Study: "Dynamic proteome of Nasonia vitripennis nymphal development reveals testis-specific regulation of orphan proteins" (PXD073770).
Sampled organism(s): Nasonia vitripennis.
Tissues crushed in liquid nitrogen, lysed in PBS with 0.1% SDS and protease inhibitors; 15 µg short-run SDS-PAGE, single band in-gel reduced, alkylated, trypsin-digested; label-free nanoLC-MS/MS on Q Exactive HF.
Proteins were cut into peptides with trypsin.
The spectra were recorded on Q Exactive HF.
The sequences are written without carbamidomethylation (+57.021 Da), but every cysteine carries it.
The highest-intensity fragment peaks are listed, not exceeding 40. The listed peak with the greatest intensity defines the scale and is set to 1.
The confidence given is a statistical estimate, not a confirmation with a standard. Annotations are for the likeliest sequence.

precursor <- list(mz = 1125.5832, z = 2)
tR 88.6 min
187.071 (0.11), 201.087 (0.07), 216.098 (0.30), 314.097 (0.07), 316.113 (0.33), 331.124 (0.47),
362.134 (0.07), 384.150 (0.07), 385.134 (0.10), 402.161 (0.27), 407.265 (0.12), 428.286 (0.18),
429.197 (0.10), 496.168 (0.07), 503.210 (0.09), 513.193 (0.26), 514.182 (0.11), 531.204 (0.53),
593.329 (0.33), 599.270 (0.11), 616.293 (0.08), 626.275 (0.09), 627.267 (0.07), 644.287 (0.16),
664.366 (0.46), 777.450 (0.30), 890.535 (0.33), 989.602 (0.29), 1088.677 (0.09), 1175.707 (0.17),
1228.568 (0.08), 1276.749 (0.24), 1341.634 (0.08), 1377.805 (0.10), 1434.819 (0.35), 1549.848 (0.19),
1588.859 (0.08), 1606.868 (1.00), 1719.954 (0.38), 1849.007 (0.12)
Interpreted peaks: 407.27 y3; 593.33 y5; 664.37 y6; 777.45 y7; 890.54 y8; 989.60 y9; 1088.68 y10; 1175.71 y11; 1276.75 y12; 1377.81 y13; 1434.82 y14; 1549.85 y15; 1606.87 y16; 1719.95 y17; 1849.01 y18; 216.10 b2; 331.12 b3; 402.16 b4; 531.20 b5; 644.29 b6; 1588.86 y16-H2O; 314.10 b3-NH3; 384.15 b4-H2O; 385.13 b4-NH3; 513.19 b5-H2O; 514.18 b5-NH3; 626.28 b6-H2O; 627.27 b6-NH3; 503.21 a5; 616.29 a6; 187.07 DA internal; 201.09 AE internal; 316.11 DAE internal; 429.20 DAEI internal
Candidate: SQDAEIGDGTTSVVLLAGEFLK [very high]
Modifications: none
Molecular formula: C98H160N24O36
Matched intensity: 93%
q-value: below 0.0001
Source protein: T-complex protein 1 subunit eta (A0A7M6UCQ1)
Neutral mass: 2249.152 Da
Residues whose order the peaks leave open: S1-Q2, G18-E19, F20-K22